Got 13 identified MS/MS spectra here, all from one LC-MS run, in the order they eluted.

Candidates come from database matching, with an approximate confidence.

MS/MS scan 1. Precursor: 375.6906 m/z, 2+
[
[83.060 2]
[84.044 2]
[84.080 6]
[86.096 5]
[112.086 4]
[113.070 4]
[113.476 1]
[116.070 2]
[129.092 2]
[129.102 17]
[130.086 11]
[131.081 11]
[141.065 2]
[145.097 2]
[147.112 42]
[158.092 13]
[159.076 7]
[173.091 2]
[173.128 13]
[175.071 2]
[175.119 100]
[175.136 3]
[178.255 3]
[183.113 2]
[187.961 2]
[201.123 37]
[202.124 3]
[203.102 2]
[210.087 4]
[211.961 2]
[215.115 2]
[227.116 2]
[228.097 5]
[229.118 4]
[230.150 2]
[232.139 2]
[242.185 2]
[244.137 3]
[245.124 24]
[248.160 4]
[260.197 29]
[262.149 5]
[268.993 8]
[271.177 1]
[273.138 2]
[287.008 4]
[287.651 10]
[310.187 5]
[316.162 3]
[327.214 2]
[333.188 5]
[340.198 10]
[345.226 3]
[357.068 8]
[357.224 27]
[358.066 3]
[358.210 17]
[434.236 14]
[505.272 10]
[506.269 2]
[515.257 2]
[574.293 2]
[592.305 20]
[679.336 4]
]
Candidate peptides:
  ASSATTGR: secure, 99%
Calculated monoisotopic mass: 749.3668 Da
Intensity explained: 39%
Precursor neutral mass: 749.367 Da
Peaks accounted for: R-NH3 immonium 112.09 | a2 131.08 | b2-H2O 141.07 | y1-NH3 158.09 | b2 159.08 | y1 175.12 | y2-NH3 215.12 | b3-H2O 228.10 | y2 232.14 | y5-H2O++ 244.14 | y6-H2O++ 287.65 | y3-NH3 316.16 | y3 333.19 | y4 434.24 | y5 505.27 | y6-H2O 574.29 | y6 592.31 | y7 679.34

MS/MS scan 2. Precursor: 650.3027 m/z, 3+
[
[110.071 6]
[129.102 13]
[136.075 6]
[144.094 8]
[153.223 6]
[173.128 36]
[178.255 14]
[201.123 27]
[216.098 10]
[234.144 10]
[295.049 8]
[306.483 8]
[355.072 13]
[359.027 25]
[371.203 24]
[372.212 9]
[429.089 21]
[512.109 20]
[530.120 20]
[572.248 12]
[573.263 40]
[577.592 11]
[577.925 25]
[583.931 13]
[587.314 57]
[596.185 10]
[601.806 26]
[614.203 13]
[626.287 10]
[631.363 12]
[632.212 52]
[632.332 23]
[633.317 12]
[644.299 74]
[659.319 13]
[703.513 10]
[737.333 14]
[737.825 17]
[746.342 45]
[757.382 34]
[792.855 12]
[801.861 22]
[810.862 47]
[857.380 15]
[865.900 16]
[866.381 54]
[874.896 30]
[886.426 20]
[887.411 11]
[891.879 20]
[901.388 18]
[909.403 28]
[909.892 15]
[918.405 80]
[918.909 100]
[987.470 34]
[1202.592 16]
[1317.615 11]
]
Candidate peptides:
  LSQEC[+71.0371]DSKTEIASDHSK: probable, 90%
Precursor neutral mass: 1947.886 Da
Peaks accounted for: H immonium 110.07 | y1-H2O 129.10 | a2 173.13 | b2 201.12 | internal SQ 216.10 | y2 234.14 | y3 371.20 | y5 573.26 | y11++ 601.81 | y6-H2O 626.29 | y6 644.30 | y12++ 659.32 | y13-H2O++ 737.33 | y13-NH3++ 737.83 | y13++ 746.34 | y7 757.38 | y14-H2O++ 801.86 | y14++ 810.86 | y15-NH3++ 866.38 | y15++ 874.90 | y8 886.43 | y16-H2O++ 909.40 | y16-NH3++ 909.89 | y16++ 918.41 | y16++ isotope 918.91 | y9 987.47 | y11 1202.59 | y12 1317.62

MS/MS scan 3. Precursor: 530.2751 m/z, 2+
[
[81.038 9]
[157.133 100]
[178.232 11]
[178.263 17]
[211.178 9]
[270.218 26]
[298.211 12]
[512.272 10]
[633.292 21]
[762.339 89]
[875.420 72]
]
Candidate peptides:
  IALQEDTNR: probable, 85%
  other: outside chance, 15%
Calculated monoisotopic mass: 1058.5356 Da
Intensity explained: 80%
Precursor neutral mass: 1058.536 Da
Peaks accounted for: a2 157.13 | a3 270.22 | b3 298.21 | y6 762.34 | y7 875.42

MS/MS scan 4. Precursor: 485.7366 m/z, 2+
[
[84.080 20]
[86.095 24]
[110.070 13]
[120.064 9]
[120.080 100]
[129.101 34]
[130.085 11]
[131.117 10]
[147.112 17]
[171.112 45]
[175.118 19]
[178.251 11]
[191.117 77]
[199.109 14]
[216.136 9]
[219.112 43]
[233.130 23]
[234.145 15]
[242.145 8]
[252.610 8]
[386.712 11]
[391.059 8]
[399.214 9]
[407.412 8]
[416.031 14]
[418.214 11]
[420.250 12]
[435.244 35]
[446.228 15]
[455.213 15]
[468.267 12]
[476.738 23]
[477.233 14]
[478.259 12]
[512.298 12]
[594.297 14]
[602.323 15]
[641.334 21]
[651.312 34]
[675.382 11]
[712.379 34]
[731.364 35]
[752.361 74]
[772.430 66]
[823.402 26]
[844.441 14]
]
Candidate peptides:
  FATGC[+71.0371]SVSK: probable, 90%
Precursor neutral mass: 969.459 Da
Peaks accounted for: K-NH3 immonium 84.08 | F immonium 120.08 | y1-H2O 129.10 | y1-NH3 130.09 | y1 147.11 | a2 191.12 | y2-H2O 216.14 | b2 219.11 | y2 234.15 | y4 420.25 | parent-H2O++ 476.74 | y5 594.30 | y6 651.31 | y7 752.36 | y8 823.40

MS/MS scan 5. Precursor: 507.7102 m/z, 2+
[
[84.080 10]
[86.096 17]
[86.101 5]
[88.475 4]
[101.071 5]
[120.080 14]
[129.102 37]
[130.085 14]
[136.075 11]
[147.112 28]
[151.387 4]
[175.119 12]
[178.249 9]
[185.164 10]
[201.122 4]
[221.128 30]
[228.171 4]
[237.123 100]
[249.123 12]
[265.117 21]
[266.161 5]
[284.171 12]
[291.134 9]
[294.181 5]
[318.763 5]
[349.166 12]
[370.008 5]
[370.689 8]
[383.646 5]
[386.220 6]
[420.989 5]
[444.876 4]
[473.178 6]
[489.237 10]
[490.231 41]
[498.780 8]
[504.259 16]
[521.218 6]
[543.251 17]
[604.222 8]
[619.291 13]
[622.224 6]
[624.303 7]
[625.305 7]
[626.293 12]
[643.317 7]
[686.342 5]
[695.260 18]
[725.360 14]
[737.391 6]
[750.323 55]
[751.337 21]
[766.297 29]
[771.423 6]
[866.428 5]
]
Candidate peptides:
  TFAC[+71.0371]GDC[+71.0371]R: probable, 90%
Precursor neutral mass: 1013.406 Da
Peaks accounted for: F immonium 120.08 | y1 175.12 | a2 221.13 | b2 249.12 | y2 349.17 | y4 521.22 | y5 695.26 | y6 766.30

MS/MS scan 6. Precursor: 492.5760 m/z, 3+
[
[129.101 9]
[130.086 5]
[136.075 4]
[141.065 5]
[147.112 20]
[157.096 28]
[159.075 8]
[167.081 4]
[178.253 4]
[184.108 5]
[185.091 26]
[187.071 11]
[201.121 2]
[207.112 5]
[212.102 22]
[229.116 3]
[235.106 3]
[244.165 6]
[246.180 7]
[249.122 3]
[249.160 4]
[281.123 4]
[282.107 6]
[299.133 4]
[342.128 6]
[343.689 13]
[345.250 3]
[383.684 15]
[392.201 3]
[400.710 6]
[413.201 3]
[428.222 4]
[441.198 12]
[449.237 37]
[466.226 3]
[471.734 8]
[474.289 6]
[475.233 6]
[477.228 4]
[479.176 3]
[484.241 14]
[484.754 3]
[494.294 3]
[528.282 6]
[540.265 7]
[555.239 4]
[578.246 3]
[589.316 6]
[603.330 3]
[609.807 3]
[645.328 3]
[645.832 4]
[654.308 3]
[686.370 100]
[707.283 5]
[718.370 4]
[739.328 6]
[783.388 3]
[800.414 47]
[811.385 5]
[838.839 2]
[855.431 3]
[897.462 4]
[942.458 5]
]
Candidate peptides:
  GEAYISHDGGQTIK: probable, 90%
Calculated monoisotopic mass: 1474.7052 Da
Intensity explained: 17%
Precursor neutral mass: 1474.706 Da
Peaks accounted for: y1-H2O 129.10 | y1-NH3 130.09 | Y immonium 136.08 | y1 147.11 | a2 159.08 | b2 187.07 | y8++ 428.22 | y9++ 471.73 | y10++ 528.28 | y11++ 609.81 | y12++ 645.33 | y12++ isotope 645.83 | y7 718.37 | y8 855.43 | y9 942.46

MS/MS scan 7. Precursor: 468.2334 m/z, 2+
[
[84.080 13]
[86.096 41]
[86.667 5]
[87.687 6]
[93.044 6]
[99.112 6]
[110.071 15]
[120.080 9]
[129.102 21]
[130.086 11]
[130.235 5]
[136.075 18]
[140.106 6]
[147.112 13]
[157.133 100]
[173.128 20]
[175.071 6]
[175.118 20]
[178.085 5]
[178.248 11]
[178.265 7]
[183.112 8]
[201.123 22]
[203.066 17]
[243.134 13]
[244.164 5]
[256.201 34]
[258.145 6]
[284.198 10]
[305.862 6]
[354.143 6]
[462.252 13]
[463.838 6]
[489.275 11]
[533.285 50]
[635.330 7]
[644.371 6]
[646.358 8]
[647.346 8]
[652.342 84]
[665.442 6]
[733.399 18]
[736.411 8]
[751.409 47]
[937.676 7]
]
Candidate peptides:
  SDSIALC[+71.0371]R: probable, 90%
Precursor neutral mass: 934.452 Da
Peaks accounted for: L/I immonium 86.10 | a2 175.07 | y1 175.12 | b2 203.07 | y3 462.25 | y4 533.29 | y6 733.40

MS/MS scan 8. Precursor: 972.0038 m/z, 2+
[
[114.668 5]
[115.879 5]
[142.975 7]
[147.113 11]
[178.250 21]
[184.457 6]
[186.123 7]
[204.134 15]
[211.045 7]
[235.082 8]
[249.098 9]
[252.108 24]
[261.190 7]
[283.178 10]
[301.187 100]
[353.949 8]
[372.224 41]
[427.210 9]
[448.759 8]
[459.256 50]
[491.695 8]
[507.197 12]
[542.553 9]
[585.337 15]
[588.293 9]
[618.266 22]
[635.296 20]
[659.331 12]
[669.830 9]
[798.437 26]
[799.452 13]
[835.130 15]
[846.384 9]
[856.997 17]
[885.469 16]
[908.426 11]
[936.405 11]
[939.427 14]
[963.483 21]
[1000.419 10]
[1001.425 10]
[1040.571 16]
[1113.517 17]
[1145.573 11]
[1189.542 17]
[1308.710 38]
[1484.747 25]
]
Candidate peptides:
  (pyro)-QHGSNKPNVLSPIEPNTK: secure, 99%
Calculated monoisotopic mass: 1941.9908 Da
Intensity explained: 36%
Precursor neutral mass: 1941.993 Da
Peaks accounted for: y1 147.11 | b2 249.10 | y4 459.26 | b5 507.20 | y5 588.29 | b6-NH3 618.27 | b6 635.30 | y7 798.44 | b8 846.38 | y8 885.47 | parent-NH3++ 963.48 | b11 1145.57 | y12 1308.71 | b14 1484.75
Probable co-eluting peptide: NHKEEM(ox)SQLTGQNSGDVNVEINVAPGK (3+), giving y2 204.13 | b2 252.11 | y3 301.19 | y4 372.22 | y6 585.34 | b8 1000.42 | y10 1040.57

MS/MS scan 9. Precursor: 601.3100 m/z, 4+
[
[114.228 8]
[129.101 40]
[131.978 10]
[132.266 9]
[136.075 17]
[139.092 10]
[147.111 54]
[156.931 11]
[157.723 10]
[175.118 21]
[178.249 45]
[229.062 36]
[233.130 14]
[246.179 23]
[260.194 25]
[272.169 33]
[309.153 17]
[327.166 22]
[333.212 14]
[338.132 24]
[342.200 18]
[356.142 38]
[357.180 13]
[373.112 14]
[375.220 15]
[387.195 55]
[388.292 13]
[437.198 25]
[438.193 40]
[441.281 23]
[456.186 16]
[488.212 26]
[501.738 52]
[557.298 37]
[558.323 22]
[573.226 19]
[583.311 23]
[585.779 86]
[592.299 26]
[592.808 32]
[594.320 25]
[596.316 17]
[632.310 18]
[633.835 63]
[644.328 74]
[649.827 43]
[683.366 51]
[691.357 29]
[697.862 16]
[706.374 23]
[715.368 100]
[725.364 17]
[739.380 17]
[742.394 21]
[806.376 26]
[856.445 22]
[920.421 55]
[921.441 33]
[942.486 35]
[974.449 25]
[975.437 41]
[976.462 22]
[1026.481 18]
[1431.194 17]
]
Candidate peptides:
  KQAIETANKADQLANDTENSLK: probable, 90%
Calculated monoisotopic mass: 2401.2085 Da
Intensity explained: 20%
Precursor neutral mass: 2401.211 Da
Peaks accounted for: y1-H2O 129.10 | y1 147.11 | y2 260.19 | b4 441.28 | b12++ 649.83 | y6 691.36 | b13-NH3++ 697.86 | b13++ 706.37 | b7 742.39 | y7 806.38 | b8 856.45 | y8 920.42

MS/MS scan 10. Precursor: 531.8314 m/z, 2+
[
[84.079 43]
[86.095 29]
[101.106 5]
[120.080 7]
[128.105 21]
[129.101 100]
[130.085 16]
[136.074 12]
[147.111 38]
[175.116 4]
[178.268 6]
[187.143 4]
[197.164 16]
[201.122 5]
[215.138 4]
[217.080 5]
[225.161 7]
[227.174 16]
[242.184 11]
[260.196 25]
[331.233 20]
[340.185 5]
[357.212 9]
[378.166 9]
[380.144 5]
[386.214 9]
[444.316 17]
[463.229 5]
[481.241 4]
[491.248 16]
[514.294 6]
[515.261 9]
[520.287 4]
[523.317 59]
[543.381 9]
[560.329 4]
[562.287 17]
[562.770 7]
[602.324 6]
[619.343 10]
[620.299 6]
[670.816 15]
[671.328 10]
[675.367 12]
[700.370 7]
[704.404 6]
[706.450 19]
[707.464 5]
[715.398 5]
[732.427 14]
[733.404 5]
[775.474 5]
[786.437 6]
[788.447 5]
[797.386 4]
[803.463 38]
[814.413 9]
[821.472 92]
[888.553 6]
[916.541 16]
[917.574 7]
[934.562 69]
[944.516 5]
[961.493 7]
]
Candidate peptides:
  KLDYVLALK: secure, 99%
Calculated monoisotopic mass: 1061.6485 Da
Intensity explained: 72%
Precursor neutral mass: 1061.648 Da
Peaks accounted for: K-NH3 immonium 84.08 | L/I immonium 86.10 | a1 101.11 | y1-H2O 129.10 | y1-NH3 130.09 | Y immonium 136.07 | y1 147.11 | b2-NH3 225.16 | b2 242.18 | y2 260.20 | y3 331.23 | b3-NH3 340.19 | b3 357.21 | internal DYV 378.17 | y4 444.32 | internal LDYV 491.25 | parent-NH3++ 523.32 | y5 543.38 | b5 619.34 | y6 706.45 | b6-NH3 715.40 | b6 732.43 | b7-NH3 786.44 | b7 803.46 | y7 821.47 | a8 888.55 | b8 916.54 | y8 934.56

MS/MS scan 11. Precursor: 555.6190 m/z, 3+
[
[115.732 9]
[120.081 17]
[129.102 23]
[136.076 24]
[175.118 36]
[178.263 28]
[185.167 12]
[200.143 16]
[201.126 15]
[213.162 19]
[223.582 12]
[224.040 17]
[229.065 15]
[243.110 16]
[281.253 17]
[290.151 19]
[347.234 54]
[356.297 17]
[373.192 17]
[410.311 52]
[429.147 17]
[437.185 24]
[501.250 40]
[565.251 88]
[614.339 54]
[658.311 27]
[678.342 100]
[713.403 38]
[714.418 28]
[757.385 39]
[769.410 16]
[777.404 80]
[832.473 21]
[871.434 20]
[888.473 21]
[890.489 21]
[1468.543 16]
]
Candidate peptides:
  NQFQASVLVIQM(ox)DR: probable, 90%
Calculated monoisotopic mass: 1663.8352 Da
Intensity explained: 59%
Precursor neutral mass: 1663.835 Da
Peaks accounted for: F immonium 120.08 | y1 175.12 | b2 243.11 | y2 290.15 | y3 437.19 | y4-CH4SO 501.25 | y4 565.25 | y5-CH4SO 614.34 | b6-H2O 658.31 | y5 678.34 | y6-CH4SO 713.40 | b7-H2O 757.39 | y6 777.40 | b8-NH3 871.43 | b8 888.47 | y7 890.49

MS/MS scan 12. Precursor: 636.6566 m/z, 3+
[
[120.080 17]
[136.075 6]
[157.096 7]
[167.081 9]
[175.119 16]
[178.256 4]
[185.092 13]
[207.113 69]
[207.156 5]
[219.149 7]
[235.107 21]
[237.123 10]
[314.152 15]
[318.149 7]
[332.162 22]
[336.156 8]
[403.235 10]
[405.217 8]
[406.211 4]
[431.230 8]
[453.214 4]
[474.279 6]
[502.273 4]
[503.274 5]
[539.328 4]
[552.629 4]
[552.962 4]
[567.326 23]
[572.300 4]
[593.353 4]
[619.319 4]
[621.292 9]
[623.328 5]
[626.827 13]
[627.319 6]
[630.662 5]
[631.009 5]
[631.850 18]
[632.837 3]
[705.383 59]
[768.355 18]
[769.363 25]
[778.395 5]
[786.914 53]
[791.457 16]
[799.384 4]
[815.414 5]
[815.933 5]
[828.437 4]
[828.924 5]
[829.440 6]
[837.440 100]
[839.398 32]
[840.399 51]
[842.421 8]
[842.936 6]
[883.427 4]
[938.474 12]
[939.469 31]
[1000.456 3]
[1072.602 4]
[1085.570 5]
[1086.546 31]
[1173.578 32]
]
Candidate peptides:
  SFTYFEWRPTPAIHR: secure, 99%
Calculated monoisotopic mass: 1906.9479 Da
Intensity explained: 49%
Precursor neutral mass: 1906.948 Da
Peaks accounted for: F immonium 120.08 | Y immonium 136.08 | y1 175.12 | a2 207.11 | b2 235.11 | b3-H2O 318.15 | b3 336.16 | y8++ 474.28 | y9++ 567.33 | y5 593.35 | y10-NH3++ 623.33 | parent-H2O+++ 630.66 | y10++ 631.85 | y11++ 705.38 | y12-NH3++ 778.40 | y12++ 786.91 | y7 791.46 | y13-H2O++ 828.44 | y13-NH3++ 828.92 | y13++ 837.44

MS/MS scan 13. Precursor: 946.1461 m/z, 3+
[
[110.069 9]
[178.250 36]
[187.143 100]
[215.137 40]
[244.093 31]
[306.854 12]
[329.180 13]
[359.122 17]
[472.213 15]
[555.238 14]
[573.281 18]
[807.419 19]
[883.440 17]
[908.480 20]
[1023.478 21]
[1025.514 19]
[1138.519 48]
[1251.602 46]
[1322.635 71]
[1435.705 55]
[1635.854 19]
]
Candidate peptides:
  TLNEDLTLTAESILAIDDTYNHFVK: probable, 90%
Calculated monoisotopic mass: 2835.4178 Da
Intensity explained: 87%
Precursor neutral mass: 2835.416 Da
Peaks accounted for: H immonium 110.07 | a2 187.14 | b2 215.14 | internal NE 244.09 | b3 329.18 | internal NED 359.12 | b5-H2O 555.24 | y6 807.42 | b8-NH3 883.44 | y7 908.48 | y8 1023.48 | y18++ 1025.51 | y9 1138.52 | y10 1251.60 | y11 1322.64 | y12 1435.71 | y14 1635.85

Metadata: Conditions of this sample: organism: Saccharomyces cerevisiae. Digestion: trypsin. Fragment ions were generated by HCD.